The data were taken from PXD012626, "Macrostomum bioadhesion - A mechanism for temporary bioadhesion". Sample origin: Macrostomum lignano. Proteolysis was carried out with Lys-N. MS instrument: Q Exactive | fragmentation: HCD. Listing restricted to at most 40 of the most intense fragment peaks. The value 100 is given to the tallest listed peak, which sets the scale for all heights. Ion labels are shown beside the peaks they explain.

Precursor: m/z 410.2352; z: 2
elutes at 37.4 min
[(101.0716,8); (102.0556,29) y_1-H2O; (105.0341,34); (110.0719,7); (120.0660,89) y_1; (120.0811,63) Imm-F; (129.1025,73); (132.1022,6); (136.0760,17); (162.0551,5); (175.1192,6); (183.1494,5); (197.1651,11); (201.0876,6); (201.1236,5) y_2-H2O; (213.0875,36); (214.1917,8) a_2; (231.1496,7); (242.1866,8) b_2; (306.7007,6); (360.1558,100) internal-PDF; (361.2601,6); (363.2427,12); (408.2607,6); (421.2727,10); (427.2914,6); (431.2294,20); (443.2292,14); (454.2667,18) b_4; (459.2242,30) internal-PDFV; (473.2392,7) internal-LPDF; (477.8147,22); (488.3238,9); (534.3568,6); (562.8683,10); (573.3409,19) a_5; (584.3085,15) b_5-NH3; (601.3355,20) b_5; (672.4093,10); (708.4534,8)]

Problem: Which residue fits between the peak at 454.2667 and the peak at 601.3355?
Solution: Subtraction gives 147.0688, which matches the residue mass of phenylalanine (F) (147.0684).

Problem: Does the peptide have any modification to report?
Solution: Nope.

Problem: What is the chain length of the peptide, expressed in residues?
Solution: Peptide length = 7 residues.

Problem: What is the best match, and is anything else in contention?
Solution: KLPDFVT - 99%